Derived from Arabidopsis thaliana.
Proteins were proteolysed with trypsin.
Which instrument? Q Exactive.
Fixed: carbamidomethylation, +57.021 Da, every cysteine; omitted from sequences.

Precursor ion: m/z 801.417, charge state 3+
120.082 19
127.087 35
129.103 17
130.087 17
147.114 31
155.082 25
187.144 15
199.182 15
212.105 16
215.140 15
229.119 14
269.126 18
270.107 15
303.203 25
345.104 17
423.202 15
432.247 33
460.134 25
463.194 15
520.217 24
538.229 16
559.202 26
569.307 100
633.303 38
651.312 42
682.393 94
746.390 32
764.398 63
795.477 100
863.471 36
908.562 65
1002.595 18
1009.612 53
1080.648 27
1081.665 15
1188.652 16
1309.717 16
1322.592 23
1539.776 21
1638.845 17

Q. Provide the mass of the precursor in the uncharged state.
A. Computed: 2401.229 Da. Method: (m/z − 1.00728) × 3.

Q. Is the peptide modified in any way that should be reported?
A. No, none to report.

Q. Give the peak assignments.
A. 569.307 = y5; 795.477 = y7; 682.393 = y6; 908.562 = y8; 764.398 = b9; 1009.612 = y9; 651.312 = b8; 633.303 = b8-H2O; 863.471 = b10; 127.087 = a2; 432.247 = y4; 746.390 = b9-H2O; 147.114 = y1; 1080.648 = y10; 155.082 = b2; 303.203 = y3; 520.217 = b7-H2O; 1322.592 = b15; 1539.776 = y15; 269.126 = b4; 1638.845 = y16; 129.103 = y1-H2O; 345.104 = int(DDGG); 130.087 = y1-NH3; 538.229 = b7; 1309.717 = y13; 212.105 = b3; 215.140 = int(TL); 423.202 = b6; 187.144 = int(TL-CO); 229.119 = int(DL)

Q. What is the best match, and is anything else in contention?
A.
1. GPGGGPDLIVDDGGDATLLIHEGVK - high, 85%
2. PGGGGPDLIVDDGGDATLLIHEGVK - very low, 10%
The order of two neighbouring residues is in doubt.